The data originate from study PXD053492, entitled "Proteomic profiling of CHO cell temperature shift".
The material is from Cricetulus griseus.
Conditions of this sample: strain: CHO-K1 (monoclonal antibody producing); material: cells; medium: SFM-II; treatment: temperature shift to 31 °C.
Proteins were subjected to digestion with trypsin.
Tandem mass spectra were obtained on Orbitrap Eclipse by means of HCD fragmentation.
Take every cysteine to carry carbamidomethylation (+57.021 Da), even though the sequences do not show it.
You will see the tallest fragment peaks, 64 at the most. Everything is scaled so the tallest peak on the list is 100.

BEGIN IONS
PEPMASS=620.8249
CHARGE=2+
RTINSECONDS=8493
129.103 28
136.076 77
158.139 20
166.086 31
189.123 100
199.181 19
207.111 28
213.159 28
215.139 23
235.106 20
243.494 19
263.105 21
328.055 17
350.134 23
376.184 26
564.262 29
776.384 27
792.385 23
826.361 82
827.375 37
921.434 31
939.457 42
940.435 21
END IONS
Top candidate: YADTLFDILVA (prob. 0.99)
Mods: none
Elemental formula: C59H89N11O18
Backbone bonds with an ion: 6 of 10
Termini: one end was not made by the enzyme
Order not fixed by the main ion series: Y1-A2, T4-L5, F6-D7, V10-A11
Peak annotations:
- 136.076: immonium Y
- 189.123: y2
- 207.111: a2
- 213.159: int(LV)
- 215.139: int(TL)
- 235.106: b2
- 350.134: b3
- 376.184: int(LFD)
- 564.262: b5
- 826.361: b7
- 921.434: b8-18
- 939.457: b8